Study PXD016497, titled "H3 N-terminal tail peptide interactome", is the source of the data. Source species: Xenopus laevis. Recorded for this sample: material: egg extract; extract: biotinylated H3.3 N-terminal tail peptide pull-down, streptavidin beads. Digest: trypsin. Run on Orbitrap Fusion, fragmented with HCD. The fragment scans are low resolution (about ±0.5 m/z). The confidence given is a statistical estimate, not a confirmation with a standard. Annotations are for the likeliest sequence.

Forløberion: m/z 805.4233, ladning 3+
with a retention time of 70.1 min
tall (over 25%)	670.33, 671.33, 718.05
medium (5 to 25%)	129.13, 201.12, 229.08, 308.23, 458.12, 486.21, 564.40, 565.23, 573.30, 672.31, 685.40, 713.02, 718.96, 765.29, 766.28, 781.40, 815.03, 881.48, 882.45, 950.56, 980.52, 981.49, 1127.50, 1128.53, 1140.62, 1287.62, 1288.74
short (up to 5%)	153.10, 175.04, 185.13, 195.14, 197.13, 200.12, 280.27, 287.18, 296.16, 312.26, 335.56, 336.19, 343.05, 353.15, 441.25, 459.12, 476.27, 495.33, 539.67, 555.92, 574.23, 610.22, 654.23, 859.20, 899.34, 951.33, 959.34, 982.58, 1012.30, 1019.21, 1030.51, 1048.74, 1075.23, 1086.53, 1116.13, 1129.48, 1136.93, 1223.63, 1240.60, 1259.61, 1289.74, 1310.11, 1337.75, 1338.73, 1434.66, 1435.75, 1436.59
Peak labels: 175.04 is y(1) | 476.27 is y(4) | 573.30 is y(5) | 287.18 is y(5)^2+ | 670.33 is y(6) | 899.34 is y(8) | 1030.51 is y(9) | 1127.50 is y(10) | 564.40 is y(10)^2+ | 1240.60 is y(11) | 1337.75 is y(12) | 1434.66 is y(13) | 718.05 is y(13)^2+ | 200.12 is b(2) | 685.40 is b(7) | 881.48 is b(9) | 980.52 is b(10) | 1287.62 is b(13) | 765.29 is b(8)-NH3 | 574.23 is y(5) 13C | 671.33 is y(6) 13C | 1288.74 is b(13) 13C | 1435.75 is y(13) 13C
Interpretation: AKPSSVDPVVPPIPMNDPPPGFR (confidence 99%)
Modified residues: none | Monoisotopic mass: 2413.2464 Da | Mass error: +0.7 ppm | Share of listed intensity explained: 53% | Backbone bonds with an ion: 13 of 22 | Protein: Pyruvate carboxylase (LOC108715122, A0A1L8GCZ4) | Species: Xenopus laevis | Measured neutral mass: 2413.248 Da | Order not fixed by the main ion series: A1-K2, P3-D7, P8-V9, N16-D17, P20-F22